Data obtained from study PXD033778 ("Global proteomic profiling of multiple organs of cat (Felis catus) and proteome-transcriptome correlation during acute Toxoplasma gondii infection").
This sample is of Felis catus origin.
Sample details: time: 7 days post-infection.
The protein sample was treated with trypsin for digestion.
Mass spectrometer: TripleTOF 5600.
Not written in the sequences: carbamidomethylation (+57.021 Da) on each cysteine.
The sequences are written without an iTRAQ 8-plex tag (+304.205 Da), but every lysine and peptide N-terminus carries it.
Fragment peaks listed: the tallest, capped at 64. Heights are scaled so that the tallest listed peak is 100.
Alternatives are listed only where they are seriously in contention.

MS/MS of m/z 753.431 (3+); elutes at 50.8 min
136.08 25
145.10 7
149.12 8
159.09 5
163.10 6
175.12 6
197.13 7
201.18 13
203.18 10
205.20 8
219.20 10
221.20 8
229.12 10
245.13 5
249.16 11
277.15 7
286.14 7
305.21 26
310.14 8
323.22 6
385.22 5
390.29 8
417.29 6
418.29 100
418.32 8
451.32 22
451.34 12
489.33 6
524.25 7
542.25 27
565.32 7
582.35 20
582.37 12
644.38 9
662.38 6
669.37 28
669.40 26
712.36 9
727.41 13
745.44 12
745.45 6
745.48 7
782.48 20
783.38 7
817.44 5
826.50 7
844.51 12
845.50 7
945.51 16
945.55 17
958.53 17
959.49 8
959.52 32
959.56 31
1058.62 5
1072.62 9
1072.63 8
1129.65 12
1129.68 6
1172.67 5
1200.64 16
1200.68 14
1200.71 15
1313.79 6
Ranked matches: {"LPETVDLGALYLSMK": "confident"}
Mods: only the fixed ones
Elemental formula: C89[13C]14H172N22[15N]2O29S
Calculated monoisotopic mass: 2257.2853 Da
Intensity explained: 51%
Cleavages seen: 13 of 14
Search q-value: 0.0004
Taxon: Felis catus
Observed mass: 2257.271 Da
Residues the ladder does not order: P2-E3
Annotation: 418.29 = b(1), 959.52 = b(6), 542.25 = PETVD internal, 669.40 = y(3), 305.21 = intact tag, 136.08 = imm Y, 451.32 = y(1), 782.48 = y(4), 582.35 = y(2), 945.55 = y(5), 1200.68 = b(9), 745.44 = b(4), 844.51 = b(5), 1129.65 = b(8), 249.16 = LY-CO internal, 1072.62 = b(7), 644.38 = b(3), 277.15 = LY internal, 286.14 = DLG internal, 826.50 = b(5)-H2O, 1058.62 = y(6)